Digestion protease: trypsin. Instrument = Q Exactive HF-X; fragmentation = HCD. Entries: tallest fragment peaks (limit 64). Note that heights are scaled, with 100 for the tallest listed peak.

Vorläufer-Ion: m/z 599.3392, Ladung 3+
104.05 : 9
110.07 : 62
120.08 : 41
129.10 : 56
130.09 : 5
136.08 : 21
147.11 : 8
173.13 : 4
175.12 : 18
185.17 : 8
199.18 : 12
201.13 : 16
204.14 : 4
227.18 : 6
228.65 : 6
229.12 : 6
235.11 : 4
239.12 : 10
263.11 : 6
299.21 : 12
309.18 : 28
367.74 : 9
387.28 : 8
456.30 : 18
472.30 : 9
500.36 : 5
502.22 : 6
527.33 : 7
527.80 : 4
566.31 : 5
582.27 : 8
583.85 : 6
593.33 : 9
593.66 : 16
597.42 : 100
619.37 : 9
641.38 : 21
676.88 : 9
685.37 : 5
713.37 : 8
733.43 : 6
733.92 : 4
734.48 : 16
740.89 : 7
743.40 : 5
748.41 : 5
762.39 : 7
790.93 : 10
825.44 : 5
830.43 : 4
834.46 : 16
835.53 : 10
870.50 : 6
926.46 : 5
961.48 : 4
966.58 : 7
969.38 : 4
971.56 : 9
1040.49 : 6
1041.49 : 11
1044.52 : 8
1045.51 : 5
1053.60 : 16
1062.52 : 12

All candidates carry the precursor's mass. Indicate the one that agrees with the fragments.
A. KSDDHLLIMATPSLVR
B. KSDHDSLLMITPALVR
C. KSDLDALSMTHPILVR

(C)

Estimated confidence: secure, 99%
Ion assignments:
| m/z | ion |
|---|---|
| 104.05 | Imm-M |
| 110.07 | Imm-H |
| 173.13 | internal-LS-CO |
| 175.12 | y1+ |
| 199.18 | internal-IL-CO |
| 201.13 | internal-LS |
| 227.18 | internal-IL |
| 229.12 | internal-DL |
| 239.12 | internal-TH |
| 299.21 | y5++ |
| 367.74 | y6++ |
| 387.28 | y3+ |
| 500.36 | y4+ |
| 583.85 | y10++ |
| 593.33 | precursor-H2O+++ |
| 593.66 | precursor-NH3+++ |
| 597.42 | y5+ |
| 619.37 | y11++ |
| 676.88 | y12++ |
| 733.43 | y13++ |
| 734.48 | y6+ |
| 743.40 | b7+ |
| 790.93 | y14++ |
| 825.44 | y15-H2O++ |
| 830.43 | b8+ |
| 834.46 | y15++ |
| 835.53 | y7+ |
| 961.48 | b9+ |
| 966.58 | y8+ |
| 1044.52 | b10-H2O+ |
| 1045.51 | b10-NH3+ |
| 1053.60 | y9+ |
| 1062.52 | b10+ |